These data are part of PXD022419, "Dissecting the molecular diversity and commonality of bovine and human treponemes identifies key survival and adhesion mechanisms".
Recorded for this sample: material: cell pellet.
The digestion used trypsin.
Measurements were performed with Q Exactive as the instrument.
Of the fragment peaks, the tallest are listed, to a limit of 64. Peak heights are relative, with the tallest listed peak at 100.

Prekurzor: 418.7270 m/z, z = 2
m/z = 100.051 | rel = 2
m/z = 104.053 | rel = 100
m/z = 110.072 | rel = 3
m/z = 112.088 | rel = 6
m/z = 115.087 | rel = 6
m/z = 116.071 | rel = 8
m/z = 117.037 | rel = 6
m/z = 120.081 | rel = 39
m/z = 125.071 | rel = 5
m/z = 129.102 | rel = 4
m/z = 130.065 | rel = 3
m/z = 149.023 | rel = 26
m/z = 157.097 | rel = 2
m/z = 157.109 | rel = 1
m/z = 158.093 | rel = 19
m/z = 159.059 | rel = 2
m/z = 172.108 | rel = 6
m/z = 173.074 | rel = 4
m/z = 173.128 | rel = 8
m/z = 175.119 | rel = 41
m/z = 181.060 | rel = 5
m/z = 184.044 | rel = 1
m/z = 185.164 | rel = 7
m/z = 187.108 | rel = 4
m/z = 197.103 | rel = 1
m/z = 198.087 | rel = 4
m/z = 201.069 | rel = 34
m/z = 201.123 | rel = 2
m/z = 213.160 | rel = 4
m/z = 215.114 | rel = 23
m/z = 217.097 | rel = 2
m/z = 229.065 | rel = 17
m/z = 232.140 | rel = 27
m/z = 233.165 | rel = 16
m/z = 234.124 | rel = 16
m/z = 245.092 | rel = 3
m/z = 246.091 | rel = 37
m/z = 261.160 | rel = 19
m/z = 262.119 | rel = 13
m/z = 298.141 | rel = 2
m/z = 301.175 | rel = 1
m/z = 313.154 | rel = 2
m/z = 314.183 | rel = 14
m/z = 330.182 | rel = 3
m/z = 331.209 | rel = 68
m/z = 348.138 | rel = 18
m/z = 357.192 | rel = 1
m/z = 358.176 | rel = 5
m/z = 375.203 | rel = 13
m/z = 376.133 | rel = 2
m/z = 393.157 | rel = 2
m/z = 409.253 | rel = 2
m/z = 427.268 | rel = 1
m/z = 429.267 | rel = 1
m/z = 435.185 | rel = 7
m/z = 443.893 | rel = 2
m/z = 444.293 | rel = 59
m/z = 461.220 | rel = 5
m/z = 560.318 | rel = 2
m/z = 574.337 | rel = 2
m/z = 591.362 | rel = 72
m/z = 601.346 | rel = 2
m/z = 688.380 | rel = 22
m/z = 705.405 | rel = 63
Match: MNFLVGR
Chance of being right: 99%
Chemical formula: C37H61N11O9S
Cleavages seen: 6 of 6
Precursor neutral mass: 835.439 Da
Stretches of unproven order: none
Matched peaks: 104.053 = immonium M | 112.088 = immonium R-NH3 | 120.081 = immonium F | 129.102 = int(VG-CO) | 157.097 = int(VG) | 157.109 = y1-H2O | 158.093 = y1-NH3 | 175.119 = y1 | 185.164 = int(LV-CO) | 213.160 = int(LV) | 215.114 = y2-NH3 | 229.065 = b2-NH3 | 232.140 = y2 | 233.165 = int(FL-CO) | 234.124 = int(NF-CO) | 246.091 = b2 | 261.160 = int(FL) | 262.119 = int(NF) | 314.183 = y3-NH3 | 331.209 = y3 | 375.203 = int(NFL) | 376.133 = b3-NH3 | 393.157 = b3 | 427.268 = y4-NH3 | 444.293 = y4 | 574.337 = y5-NH3 | 591.362 = y5 | 688.380 = y6-NH3 | 705.405 = y6